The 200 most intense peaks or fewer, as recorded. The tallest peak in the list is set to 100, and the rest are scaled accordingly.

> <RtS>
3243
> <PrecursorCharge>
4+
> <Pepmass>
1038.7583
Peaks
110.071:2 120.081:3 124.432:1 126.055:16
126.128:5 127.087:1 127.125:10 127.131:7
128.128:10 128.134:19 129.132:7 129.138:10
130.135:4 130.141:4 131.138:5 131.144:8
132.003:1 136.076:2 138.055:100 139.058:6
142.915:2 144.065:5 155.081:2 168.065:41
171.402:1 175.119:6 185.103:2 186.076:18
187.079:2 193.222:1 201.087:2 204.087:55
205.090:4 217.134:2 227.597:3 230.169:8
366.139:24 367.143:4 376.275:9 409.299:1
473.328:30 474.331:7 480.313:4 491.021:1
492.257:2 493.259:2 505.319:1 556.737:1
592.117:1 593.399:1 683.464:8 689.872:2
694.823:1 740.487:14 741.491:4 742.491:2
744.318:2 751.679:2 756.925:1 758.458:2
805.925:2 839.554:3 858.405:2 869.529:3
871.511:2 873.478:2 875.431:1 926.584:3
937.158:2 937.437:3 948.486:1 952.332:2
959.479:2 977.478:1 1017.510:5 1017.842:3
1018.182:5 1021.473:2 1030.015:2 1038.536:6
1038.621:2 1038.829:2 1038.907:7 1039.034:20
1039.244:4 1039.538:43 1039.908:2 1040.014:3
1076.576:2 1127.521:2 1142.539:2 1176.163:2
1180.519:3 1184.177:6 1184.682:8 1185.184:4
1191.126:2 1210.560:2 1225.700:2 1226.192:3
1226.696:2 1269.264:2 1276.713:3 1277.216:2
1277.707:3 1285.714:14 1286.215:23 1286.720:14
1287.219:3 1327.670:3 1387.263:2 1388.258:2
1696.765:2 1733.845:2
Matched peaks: 376.275 is y1 +K[TMT6plex] | 473.328 is y2 +P | 683.464 is y4 +PL | 740.487 is y5 +G | 839.554 is y6 +V | 926.584 is y7 +S | 480.313 is b2 +[TMT6plex]-LH | 593.399 is b3 +I | 805.925 is b12-NH3²⁺ | 138.055 is HexNAc fragment oxonium | 144.065 is HexNAc fragment oxonium | 168.065 is HexNAc-2H2O oxonium | 186.076 is HexNAc-H2O oxonium | 204.087 is HexNAc oxonium | 366.139 is HexHexNAc oxonium | 1184.177 is Y0²⁺ | 1285.714 is Y1²⁺ | 1387.263 is Y2²⁺ | 127.087 is int. GP-CO | 155.081 is int. GP | 110.071 is imm. H | 136.076 is imm. Y | 230.169 is whole tag | 126.128 is reporter ion | 127.125 is reporter ion | 127.131 is reporter ion | 128.128 is reporter ion | 128.134 is reporter ion | 129.132 is reporter ion | 129.138 is reporter ion | 130.135 is reporter ion | 130.141 is reporter ion | 131.138 is reporter ion | 131.144 is reporter ion | 139.058 is HexNAc fragment oxonium iso1 | 187.079 is HexNAc-H2O oxonium iso1 | 205.090 is HexNAc oxonium iso1 | 367.143 is HexHexNAc oxonium iso1 | 474.331 is y2 iso1 | 741.491 is y5 iso1 | 742.491 is y5 iso2 | 1184.682 is Y0²⁺ iso1 | 1185.184 is Y0²⁺ iso2 | 1286.215 is Y1²⁺ iso1 | 1286.720 is Y1²⁺ iso2 | 1287.219 is Y1²⁺ iso3
Assignment: [TMT6plex]-LHINYNNLTESVGPLPK[TMT6plex] with an N-glycan of about 1785 Da, composition not settled
Match probability: 0.90
Observed mass: 4151.004 Da

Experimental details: Origin (species): Mus musculus. Sample details: strain: C57BL/6N; sex: male and female mixed in TMT set. The peptides come from proteins digested with trypsin. Mass spectrometer: Orbitrap Exploris 240. Fragmentation method: HCD.